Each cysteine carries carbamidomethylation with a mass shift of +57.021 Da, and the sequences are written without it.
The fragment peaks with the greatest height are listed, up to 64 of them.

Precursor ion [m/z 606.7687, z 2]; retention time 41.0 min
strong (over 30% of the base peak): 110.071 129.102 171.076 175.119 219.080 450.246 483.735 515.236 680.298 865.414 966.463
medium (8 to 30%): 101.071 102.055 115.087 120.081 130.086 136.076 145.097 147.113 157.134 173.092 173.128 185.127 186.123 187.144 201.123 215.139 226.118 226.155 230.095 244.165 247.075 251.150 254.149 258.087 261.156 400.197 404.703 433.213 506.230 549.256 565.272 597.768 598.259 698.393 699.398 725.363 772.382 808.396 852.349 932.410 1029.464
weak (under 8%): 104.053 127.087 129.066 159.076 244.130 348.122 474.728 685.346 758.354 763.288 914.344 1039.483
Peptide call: DMTGKDDQFR
Confidence in the match: firm, 99%
Monoisotopic mass: 1211.5241 Da | Error: -1.0 ppm | Matched intensity: 45% | Bonds covered: 8 of 9 | Protein match: Coatomer subunit gamma (DPMN_129937, A0A9D4JYQ5) | Protein positions: 60-69 | Stretches of unproven order: Q8-F9
Annotated peaks: 175.119 -> y1 +R | 450.246 -> y3 +QF | 565.272 -> y4 +D | 680.298 -> y5 +D | 808.396 -> y6 +K | 404.703 -> y6^2 | 865.414 -> y7 +G | 433.213 -> y7^2 | 966.463 -> y8 +T | 483.735 -> y8^2 | 549.256 -> y9^2 +M | 247.075 -> b2 +DM | 348.122 -> b3 +T | 763.288 -> b7 | 474.728 -> y8-H2O^2 | 219.080 -> a2 | 597.768 -> p-H2O^2 | 598.259 -> p-NH3^2 | 159.076 -> internal-TG | 186.123 -> internal-GK | 244.130 -> internal-KD | 101.071 -> imm. Q | 104.053 -> imm. M | 120.081 -> imm. F

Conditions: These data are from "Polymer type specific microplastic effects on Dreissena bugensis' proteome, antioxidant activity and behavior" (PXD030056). Source species: Dreissena rostriformis bugensis. Digestive gland lysed in urea/thiourea/CHAPS buffer, sonicated, reduced, alkylated and trypsin-digested in solution; nano-LC on PepMap C18 (50 cm) with 170 min gradient; Q Exactive HF-X data-dependent acquisition, top 15. Sample conditions: material: digestive gland. The proteins had been digested by trypsin. The instrument was Q Exactive HF-X.